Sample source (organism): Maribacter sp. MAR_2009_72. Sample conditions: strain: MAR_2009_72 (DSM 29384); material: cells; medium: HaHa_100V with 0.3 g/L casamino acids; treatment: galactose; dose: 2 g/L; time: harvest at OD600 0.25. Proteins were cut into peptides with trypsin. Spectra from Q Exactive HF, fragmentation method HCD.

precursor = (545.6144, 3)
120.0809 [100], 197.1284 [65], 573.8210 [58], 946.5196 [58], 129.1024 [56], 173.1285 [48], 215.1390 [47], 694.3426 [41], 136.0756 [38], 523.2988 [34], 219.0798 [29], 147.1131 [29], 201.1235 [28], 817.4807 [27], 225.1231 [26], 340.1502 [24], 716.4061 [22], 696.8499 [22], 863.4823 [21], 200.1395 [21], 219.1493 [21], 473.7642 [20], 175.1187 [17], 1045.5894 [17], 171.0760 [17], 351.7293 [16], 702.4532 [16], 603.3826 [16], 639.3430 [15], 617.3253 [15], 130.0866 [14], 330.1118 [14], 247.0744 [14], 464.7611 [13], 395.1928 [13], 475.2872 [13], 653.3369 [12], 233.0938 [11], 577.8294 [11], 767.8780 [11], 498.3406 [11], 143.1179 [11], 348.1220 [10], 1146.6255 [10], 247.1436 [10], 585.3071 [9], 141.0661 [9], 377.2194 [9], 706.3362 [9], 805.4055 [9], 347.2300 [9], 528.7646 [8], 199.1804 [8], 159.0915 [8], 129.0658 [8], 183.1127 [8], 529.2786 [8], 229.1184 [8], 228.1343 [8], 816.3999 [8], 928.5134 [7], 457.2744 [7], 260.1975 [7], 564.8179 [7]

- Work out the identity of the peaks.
    573.82 y10++
  946.52 y8
  129.10 y1-H2O
  215.14 a2
  523.30 y9++
  147.11 y1
  817.48 y7
  225.12 b2-H2O
  340.15 b3-H2O
  696.85 y12++
  473.76 y8++
  1045.59 y9
  351.73 y6++
  702.45 y6
  603.38 y5
  639.34 y11++
  130.09 y1-NH3
  330.11 internal DMT-H2O
  464.76 y8-H2O++
  475.29 y4
  348.12 internal DMT
  347.23 y3
  928.51 y8-H2O
  457.27 y4-H2O
  260.20 y2
  564.82 y10-H2O++

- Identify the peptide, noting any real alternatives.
  ELDMTVEDVKQSLK (prob. 99%)

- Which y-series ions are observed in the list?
  y1, y2, y3, y4, y5, y6, y7, y8, y9, y10, y11 and y12.

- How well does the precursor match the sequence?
  The m/z calculates to 545.6150, so the error is -1.2 ppm.